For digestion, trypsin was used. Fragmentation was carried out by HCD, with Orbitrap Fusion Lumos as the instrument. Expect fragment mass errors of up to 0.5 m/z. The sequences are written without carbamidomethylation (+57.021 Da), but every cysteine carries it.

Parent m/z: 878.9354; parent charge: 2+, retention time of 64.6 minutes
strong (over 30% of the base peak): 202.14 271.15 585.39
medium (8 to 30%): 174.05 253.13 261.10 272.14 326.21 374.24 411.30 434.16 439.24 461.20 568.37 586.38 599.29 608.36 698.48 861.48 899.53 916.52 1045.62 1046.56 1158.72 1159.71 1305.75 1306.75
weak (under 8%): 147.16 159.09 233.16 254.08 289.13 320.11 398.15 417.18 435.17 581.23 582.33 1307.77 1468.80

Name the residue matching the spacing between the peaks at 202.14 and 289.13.
Measured gap 86.99 versus residue mass 87.03: a match to serine (S).

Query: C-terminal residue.
Lysine, K.

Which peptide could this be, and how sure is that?
NSSYFIEW(+31.99)IPNNIK, very likely, 90%

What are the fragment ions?
147.16	y1
174.05	a2
202.14	b2
261.10	a3
271.15	b3-H2O
289.13	b3
374.24	y3
434.16	b4-H2O
568.37	y5-NH3
581.23	b5-H2O
585.39	y5
586.38	y5 isotope
599.29	b5
698.48	y6
899.53	y7-NH3
916.52	y7
1045.62	y8
1046.56	y8 isotope
1158.72	y9
1159.71	y9 isotope
1305.75	y10
1306.75	y10 isotope
1468.80	y11